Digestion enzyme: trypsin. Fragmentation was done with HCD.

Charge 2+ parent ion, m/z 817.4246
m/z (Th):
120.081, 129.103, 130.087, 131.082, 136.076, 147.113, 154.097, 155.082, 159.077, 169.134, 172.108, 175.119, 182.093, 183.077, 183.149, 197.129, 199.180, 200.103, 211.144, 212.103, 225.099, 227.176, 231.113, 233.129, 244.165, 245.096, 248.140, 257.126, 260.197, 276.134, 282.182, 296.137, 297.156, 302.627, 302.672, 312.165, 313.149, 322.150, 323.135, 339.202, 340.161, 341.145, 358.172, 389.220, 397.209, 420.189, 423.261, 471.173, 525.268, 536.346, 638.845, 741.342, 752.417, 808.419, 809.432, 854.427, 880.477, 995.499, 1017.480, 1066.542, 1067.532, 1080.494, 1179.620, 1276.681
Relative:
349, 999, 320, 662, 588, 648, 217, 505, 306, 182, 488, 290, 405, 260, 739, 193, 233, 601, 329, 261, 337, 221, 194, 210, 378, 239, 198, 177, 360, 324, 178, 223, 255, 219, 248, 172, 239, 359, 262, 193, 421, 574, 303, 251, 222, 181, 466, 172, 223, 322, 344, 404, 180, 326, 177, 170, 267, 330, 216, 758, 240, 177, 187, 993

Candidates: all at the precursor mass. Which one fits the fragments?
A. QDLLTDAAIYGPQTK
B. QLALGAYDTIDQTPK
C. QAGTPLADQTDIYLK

QAGTPLADQTDIYLK, candidate C. The b and y ion matches total 1 for A, 2 for B and 14 for C.

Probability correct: 99%
Annotation: 129.103 (y(1)-H2O); 130.087 (y(1)-NH3); 131.082 (GT-CO internal); 136.076 (Imm-Y); 147.113 (y(1)); 159.077 (GT internal); 172.108 (a(2)); 182.093 (b(2)-H2O); 183.077 (b(2)-NH3); 183.149 (PL-CO internal); 200.103 (b(2)); 211.144 (PL internal); 257.126 (b(3)); 260.197 (y(2)); 282.182 (PLA internal); 340.161 (b(4)-H2O); 341.145 (b(4)-NH3); 358.172 (b(4)); 397.209 (PLAD internal); 423.261 (y(3)); 525.268 (y(9)-NH3^2); 536.346 (y(4)); 638.845 (y(11)^2); 752.417 (y(6)); 808.419 (p-H2O^2); 880.477 (y(7)); 995.499 (y(8)); 1066.542 (y(9)); 1080.494 (b(11)-H2O); 1179.620 (y(10)); 1276.681 (y(11))